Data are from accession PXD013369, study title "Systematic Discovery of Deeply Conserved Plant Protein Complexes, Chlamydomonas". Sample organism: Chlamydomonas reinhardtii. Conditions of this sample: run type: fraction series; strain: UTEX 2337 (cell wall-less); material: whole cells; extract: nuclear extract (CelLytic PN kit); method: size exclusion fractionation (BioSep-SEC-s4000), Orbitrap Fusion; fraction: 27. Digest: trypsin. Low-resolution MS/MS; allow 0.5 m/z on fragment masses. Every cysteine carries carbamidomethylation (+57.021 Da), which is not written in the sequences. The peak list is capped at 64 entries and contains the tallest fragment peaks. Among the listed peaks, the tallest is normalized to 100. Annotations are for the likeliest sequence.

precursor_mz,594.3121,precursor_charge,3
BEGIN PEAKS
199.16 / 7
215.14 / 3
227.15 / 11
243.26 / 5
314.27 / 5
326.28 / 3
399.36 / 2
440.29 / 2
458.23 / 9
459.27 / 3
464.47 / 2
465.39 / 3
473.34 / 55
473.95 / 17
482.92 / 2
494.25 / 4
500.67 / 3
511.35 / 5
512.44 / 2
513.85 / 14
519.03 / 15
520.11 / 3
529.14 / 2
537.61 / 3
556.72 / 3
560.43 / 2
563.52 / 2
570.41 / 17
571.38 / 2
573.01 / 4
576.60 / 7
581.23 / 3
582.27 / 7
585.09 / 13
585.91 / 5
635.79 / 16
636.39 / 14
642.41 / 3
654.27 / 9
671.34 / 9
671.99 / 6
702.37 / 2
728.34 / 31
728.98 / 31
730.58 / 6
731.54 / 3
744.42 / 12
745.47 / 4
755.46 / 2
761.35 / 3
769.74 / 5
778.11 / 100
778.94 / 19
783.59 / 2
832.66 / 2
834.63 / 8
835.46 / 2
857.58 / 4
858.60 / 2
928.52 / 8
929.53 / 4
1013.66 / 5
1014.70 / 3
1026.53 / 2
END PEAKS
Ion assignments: 778.11 y14^2+; 728.34 y13^2+; 570.41 y10^2+; 635.79 y11^2+; 519.03 y14^3+; 513.85 y9^2+; 227.15 b2; 671.34 y12^2+; 199.16 a2; 511.35 b5; 326.28 b3; 465.39 y8^2+; 642.41 b6; 440.29 b4; 755.46 b7; 1026.53 y9; 512.44 b5 13C
Putative IDs:
- LLVNAMLPHASMEQAR (confidence 0.99)
PTMs: none; Elemental formula: C76H129N23O22S2; Calculated monoisotopic mass: 1779.9124 Da; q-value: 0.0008; From protein: Uncharacterized protein (CHLRE_06g278203v5, A0A2K3DP46); Neutral mass: 1779.914 Da; Stretches of unproven order: H9-R16